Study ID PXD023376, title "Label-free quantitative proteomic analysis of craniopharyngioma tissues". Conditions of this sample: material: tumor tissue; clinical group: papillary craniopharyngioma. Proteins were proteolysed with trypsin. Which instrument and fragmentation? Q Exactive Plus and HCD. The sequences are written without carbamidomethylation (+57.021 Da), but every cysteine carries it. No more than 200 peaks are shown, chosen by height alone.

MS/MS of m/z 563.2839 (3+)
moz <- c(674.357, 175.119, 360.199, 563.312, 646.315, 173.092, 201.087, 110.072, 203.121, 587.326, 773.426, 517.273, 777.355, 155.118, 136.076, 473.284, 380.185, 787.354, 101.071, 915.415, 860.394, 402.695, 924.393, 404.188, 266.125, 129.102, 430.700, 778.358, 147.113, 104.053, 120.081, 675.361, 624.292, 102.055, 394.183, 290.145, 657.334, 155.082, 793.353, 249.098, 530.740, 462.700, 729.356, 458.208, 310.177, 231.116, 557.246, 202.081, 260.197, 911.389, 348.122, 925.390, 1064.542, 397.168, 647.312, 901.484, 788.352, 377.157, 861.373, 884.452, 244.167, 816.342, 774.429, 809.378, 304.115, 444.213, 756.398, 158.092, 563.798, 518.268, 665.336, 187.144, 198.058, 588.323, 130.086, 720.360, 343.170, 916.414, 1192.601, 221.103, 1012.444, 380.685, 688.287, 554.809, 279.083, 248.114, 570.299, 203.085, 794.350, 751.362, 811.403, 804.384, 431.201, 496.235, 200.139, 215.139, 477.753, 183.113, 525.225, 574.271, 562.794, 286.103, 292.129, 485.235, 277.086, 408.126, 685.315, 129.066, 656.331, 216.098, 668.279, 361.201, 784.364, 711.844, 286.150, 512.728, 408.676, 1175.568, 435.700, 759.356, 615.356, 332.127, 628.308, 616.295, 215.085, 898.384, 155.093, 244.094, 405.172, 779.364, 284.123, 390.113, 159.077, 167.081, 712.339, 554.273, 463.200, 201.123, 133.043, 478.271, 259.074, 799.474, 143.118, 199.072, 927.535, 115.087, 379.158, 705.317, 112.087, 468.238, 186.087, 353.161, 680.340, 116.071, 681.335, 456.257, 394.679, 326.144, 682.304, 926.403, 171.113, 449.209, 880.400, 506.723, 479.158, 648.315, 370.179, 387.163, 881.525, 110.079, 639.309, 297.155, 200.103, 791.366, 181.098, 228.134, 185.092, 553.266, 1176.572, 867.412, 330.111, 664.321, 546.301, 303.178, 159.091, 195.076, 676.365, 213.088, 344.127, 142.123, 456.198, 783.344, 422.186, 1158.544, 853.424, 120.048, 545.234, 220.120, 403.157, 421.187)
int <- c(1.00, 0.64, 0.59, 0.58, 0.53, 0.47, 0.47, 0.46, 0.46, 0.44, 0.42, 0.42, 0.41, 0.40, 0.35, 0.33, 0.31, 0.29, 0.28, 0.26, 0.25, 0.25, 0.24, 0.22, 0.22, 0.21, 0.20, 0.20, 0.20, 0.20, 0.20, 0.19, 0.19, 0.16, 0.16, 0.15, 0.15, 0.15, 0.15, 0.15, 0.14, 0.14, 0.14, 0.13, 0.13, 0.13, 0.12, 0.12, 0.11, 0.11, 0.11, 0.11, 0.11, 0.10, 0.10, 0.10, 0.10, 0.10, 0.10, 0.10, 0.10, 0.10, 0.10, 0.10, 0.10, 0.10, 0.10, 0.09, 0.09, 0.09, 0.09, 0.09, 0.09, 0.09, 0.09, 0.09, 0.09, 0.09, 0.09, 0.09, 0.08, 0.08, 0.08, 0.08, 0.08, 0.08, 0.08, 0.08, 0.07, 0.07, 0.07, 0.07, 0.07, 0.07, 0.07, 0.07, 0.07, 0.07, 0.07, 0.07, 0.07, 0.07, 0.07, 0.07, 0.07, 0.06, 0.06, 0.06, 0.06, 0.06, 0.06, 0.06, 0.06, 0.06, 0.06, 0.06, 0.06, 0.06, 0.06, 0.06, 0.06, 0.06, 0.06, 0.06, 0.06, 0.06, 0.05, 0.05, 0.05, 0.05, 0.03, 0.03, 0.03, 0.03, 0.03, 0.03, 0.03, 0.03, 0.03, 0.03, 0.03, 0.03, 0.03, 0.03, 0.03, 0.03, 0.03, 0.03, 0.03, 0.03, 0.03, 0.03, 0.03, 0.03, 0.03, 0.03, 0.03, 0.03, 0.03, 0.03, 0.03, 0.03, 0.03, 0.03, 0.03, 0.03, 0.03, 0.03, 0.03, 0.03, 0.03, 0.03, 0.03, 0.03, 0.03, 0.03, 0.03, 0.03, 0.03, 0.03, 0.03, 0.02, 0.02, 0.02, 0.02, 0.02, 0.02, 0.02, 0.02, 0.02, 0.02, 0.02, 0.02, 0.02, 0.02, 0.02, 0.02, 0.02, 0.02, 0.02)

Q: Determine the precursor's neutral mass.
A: 1686.830 Da = 3 × (m/z − 1.00728).

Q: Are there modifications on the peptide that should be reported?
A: None.

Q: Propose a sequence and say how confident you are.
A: {"VMQHQYQVSNLGQR": "99%"}

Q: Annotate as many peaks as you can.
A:
y6	674.357
y1	175.119
y3	360.199
immonium H	110.072
a2	203.121
y5	587.326
y7	773.426
immonium Y	136.076
y4	473.284
b6	787.354
immonium Q	101.071
b7	915.415
internal QH	266.125
immonium M	104.053
y6 M+1	675.361
b5	624.292
b6²⁺	394.183
y6-NH3	657.334
b7²⁺	458.208
b2	231.116
internal QHQY	557.246
internal SN	202.081
y9	1064.542
y8	901.484
b6 M+1	788.352
y8-NH3	884.452
y7 M+1	774.429
y7-NH3	756.398
y1-NH3	158.092
y11²⁺	665.336
y12-H2O²⁺	720.360
y3-NH3	343.170
b7 M+1	916.414
y10	1192.601
y5-NH3	570.299
b4	496.235
internal QV-CO	200.139
internal MQHQ	525.225
internal QY	292.129
y11-H2O²⁺	656.331
y3 M+1	361.201
y2-NH3	286.150
a6	759.356
b7-NH3	898.384
internal LG-CO	143.118
immonium R-NH3	112.087
a4	468.238
internal GQ	186.087
y4-NH3	456.257
internal LG	171.113
b7-H2O²⁺	449.209
internal QV	228.134
y2	303.178
y6 M+2	676.365

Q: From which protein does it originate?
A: Integrin alpha-M (ITGAM, P11215), residues 950 to 963.

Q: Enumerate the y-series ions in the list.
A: y1, y2, y3, y4, y5, y6, y7, y8, y9, y10 and y11.